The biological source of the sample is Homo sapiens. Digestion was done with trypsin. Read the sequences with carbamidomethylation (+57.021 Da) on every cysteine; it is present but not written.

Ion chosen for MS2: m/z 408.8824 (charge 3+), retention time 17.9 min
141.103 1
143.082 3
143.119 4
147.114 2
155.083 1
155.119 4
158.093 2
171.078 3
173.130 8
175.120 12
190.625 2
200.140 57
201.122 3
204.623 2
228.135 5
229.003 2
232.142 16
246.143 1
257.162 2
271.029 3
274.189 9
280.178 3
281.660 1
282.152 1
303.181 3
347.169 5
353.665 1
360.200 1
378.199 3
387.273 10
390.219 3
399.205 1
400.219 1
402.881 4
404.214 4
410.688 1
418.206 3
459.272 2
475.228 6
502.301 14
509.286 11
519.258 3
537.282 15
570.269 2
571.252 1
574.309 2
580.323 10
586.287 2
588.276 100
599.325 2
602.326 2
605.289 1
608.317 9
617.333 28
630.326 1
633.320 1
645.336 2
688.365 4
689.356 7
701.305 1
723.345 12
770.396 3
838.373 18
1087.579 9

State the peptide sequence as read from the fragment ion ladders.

Precursor record: m/z 408.8824 | charge 3+ | neutral mass 1223.625 Da.

y ladder, read from the C-terminal end, beginning with water plus a proton (19.018):
y1 175.120: +156.102 = R
y2 274.189: +99.069 = V
y3 387.273: +113.084 = L/I
y4 502.301: +115.028 = D
y5 617.333: +115.032 = D
y6 688.365: +71.032 = A
y? 1087.579: +399.214 = an unassigned stretch
Subtract the last y ion from the whole peptide (MH+): 137.05 = H

Series: b; read from: N-terminus; start: a proton (1.007):
b? 280.178: +279.171 = an unassigned stretch
b? 537.282: +257.104 = a mass that would fit A + W, or E + Q
b? 608.317: +71.035 = A
b? 723.345: +115.028 = D
b? 838.373: +115.028 = D
End of the b ladder to MH+ - H2O: 368.25 = an unassigned stretch

Across the two ladders, b 280.178 to the complement of y 1087.579: 142.12 = K(+14.02)

From these steps alone: HK(+14.02)[gap 257.104]ADDLVR. L stands for leucine or isoleucine, which have the same mass.

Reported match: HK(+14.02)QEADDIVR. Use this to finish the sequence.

QE accounts for the 257.104 gap (calc. 257.101).
Peptide mass: 1223.626 Da (calculated).

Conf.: 0.90
Ions assigned: 175.120 [y1], 274.189 [y2], 387.273 [y3], 502.301 [y4], 617.333 [y5], 688.365 [y6], 1087.579 [y9], 280.178 [b2], 204.623 [b3²⁺], 537.282 [b4], 608.317 [b5], 723.345 [b6], 838.373 [b7], 158.093 [y1-NH3], 257.162 [y2-NH3], 353.665 [b6-NH3²⁺], 410.688 [b7-H2O²⁺], 509.286 [a4], 580.323 [a5], 402.881 [prec-H2O³⁺], 400.219 [int(K(+14.02)QE)]